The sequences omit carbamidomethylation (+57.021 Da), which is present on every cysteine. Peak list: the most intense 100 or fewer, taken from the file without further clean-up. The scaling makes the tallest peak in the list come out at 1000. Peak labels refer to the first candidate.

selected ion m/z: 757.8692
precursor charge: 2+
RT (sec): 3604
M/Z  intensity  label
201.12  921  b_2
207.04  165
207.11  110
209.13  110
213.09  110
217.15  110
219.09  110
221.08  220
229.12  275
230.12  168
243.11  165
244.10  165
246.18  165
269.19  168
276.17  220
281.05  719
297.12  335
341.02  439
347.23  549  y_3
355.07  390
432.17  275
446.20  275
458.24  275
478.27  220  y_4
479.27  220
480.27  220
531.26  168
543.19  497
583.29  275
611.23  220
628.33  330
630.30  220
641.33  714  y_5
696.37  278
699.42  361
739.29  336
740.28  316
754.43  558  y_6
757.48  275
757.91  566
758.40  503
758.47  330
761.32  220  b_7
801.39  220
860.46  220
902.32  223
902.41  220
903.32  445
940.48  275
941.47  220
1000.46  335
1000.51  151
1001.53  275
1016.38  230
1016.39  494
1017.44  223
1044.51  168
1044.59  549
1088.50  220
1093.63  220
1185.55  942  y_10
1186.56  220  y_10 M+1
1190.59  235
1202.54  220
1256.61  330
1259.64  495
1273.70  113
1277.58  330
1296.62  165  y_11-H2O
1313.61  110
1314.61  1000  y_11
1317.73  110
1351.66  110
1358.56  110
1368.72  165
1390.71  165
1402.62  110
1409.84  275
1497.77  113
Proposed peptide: TVEGQDMLYMSIK (prob. 0.99)
Mods: none | Chemical formula: C65H107N15O22S2 | Monoisotopic mass: 1513.7157 Da | Bonds covered: 6 of 12 | Observed mass: 1513.724 Da | Stretches of unproven order: T1-V2, G4-M7, S11-K13

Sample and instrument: Sampled organism(s): Oncorhynchus mykiss. Recorded for this sample: material: posterior intestinal mucosa; treatment: Yersinia ruckeri biotype 2 (A7959-11) bath exposure; time: 3 days post exposure; extract: FASP tryptic digest. Protease used: trypsin. Mass spectrometer used: TripleTOF 5600.